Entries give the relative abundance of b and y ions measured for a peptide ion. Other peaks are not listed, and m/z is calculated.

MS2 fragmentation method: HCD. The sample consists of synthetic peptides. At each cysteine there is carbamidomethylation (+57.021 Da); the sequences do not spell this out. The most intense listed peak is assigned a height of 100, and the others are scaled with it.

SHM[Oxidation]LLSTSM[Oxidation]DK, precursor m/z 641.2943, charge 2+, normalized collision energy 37
147.113 8 y1
225.098 100 b2
262.140 12 y2
372.134 25 b3
409.175 7 y3
485.218 11 b4
496.207 10 y4
597.255 7 y5
597.778 3 y10²⁺
598.302 5 b5
684.287 15 y6
786.381 1 b7
797.371 9 y7
910.455 8 y8
1057.490 3 y9

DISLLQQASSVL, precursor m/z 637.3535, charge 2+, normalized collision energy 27
132.102 98 y1
229.118 100 b2
231.170 70 y2
316.150 43 b3
318.202 9 y3
405.234 15 y4
429.234 52 b4
476.271 14 y5
542.318 58 b5
604.330 30 y6
670.377 25 b6
732.389 27 y7
798.436 46 b7
845.473 9 y8
869.473 83 b8
956.505 19 b9
1043.537 23 b10
1142.605 13 b11

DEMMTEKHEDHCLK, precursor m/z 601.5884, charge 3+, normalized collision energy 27
147.113 9 y1
245.077 58 b2
376.117 16 b3
533.759 7 y8²⁺
598.280 11 y9²⁺
648.804 51 y10²⁺
672.313 9 y5
714.324 72 y11²⁺
779.844 100 y12²⁺
801.356 7 y6
828.826 7 b13²⁺
938.415 7 y7

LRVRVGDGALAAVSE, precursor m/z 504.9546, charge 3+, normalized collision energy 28
148.060 24 y1
235.092 51 y2
270.192 1 b2
334.161 2 y3
398.743 8 b7²⁺
405.198 1 y4
427.254 1 b8²⁺
462.772 2 b9²⁺
519.314 5 b10²⁺
554.833 22 b11²⁺
590.352 100 b12²⁺
639.886 88 b13²⁺
683.402 21 b14²⁺
796.479 1 b7
1179.696 1 b12

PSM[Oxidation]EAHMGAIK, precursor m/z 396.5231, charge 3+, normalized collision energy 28
147.113 73 y1
185.092 22 b2
260.197 17 y2
328.681 14 y6²⁺
335.137 36 b6²⁺
364.200 29 y7²⁺
388.255 24 y4
429.168 53 b8²⁺
461.170 12 b4
464.686 96 b9²⁺
519.296 53 y5
532.207 16 b5
545.755 100 y10²⁺
656.355 15 y6
669.266 12 b6
727.392 16 y7
856.435 31 y8
928.365 14 b9

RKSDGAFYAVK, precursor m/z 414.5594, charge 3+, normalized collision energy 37
143.105 2 b2²⁺
147.113 100 y1
186.621 3 b3²⁺
240.644 2 y4²⁺
244.135 10 b4²⁺
246.181 48 y2
272.646 4 b5²⁺
285.203 10 b2
308.164 7 b6²⁺
314.179 1 y5²⁺
317.218 43 y3
372.235 17 b3
381.698 11 b7²⁺
463.230 1 b8²⁺
480.282 36 y4
487.262 46 b4
544.284 25 b5
615.321 45 b6
627.350 15 y5
698.387 2 y6
755.409 2 y7
762.389 41 b7
925.453 9 b8
996.490 6 b9

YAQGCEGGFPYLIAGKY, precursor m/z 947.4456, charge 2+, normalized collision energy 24
182.081 2 y1
235.108 9 b2
310.176 8 y2
363.166 20 b3
367.198 41 y3
420.188 6 b4
438.235 100 y4
551.319 33 y5
580.218 7 b5
593.319 2 y11²⁺
664.403 14 y6
709.261 8 b6
737.855 2 y13²⁺
823.304 5 b8
827.466 3 y7
830.395 37 y15²⁺
856.909 3 b16²⁺
865.914 8 y16²⁺
924.519 53 y8
970.372 29 b9
1067.425 2 b10
1071.587 6 y9
1128.609 9 y10
1185.630 22 y11
1230.488 6 b11
1314.673 12 y12
1343.573 11 b12
1456.657 18 b13
1474.703 5 y13
1527.694 7 b14
1531.725 19 y14
1584.715 2 b15
1659.784 1 y15

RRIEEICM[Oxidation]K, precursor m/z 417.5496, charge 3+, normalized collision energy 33
147.113 21 y1
157.108 4 b2²⁺
278.172 21 b4²⁺
294.148 5 y2
313.210 2 b2
342.693 100 b5²⁺
399.235 67 b6²⁺
454.179 6 y3
479.250 97 b7²⁺
552.768 6 b8²⁺
555.336 2 b4
567.263 2 y4
684.379 5 b5
696.305 1 y5
797.463 3 b6